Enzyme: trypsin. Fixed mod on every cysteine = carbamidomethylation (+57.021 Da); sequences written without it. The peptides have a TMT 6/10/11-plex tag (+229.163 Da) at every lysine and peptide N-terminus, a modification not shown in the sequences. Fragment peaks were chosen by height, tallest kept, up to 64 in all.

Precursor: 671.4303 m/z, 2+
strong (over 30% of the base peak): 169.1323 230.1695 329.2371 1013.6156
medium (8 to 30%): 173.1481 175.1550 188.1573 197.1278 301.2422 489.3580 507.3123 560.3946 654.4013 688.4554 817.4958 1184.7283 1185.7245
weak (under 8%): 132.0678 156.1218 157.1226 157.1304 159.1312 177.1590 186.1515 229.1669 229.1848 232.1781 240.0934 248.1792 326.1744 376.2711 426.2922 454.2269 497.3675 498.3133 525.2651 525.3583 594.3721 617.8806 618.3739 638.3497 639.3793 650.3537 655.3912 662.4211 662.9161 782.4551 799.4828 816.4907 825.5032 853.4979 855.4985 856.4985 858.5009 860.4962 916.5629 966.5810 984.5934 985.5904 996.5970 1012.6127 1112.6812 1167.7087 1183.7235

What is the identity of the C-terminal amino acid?
Lysine, i.e. K.

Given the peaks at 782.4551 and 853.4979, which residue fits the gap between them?
Gap of 71.0428 observed, consistent with residue mass 71.0371 for alanine (A).

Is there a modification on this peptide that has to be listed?
No, none to report.

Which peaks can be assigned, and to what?
230.17 = cleaved tag, 1013.62 = y7, 329.24 = b1, 169.13 = PV-CO internal, 301.24 = a1, 560.39 = y3, 817.50 = y5, 688.46 = y4, 197.13 = PV internal, 489.36 = y2, 654.40 = b4, 507.31 = y7(2+), 782.46 = b5, 454.23 = PVEQ internal, 853.50 = b6, 376.27 = y1, 662.92 = prec-NH3(2+), 525.36 = b3, 916.56 = y6, 966.58 = b7, 638.35 = PVEQAL internal, 525.27 = PVEQA internal, 996.60 = y7-NH3, 662.42 = prec-H2O(2+), 825.50 = a6, 426.29 = b2, 497.37 = a3, 799.48 = y5-H2O

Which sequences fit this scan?
VPVEQALK (very strong)

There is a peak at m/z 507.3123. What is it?
Ion: y7(2+). m/z: 507.3123. Corresponds to the last 7 residues (PVEQALK), charge 2+.

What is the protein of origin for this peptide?
Heat shock 70kDa protein (HaLaN_12304, A0A699ZA23, Haematococcus lacustris), residues 317 to 324 (other genes whose proteins hold it: 3).

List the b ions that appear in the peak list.
b1, b2, b3, b4, b5, b6 and b7.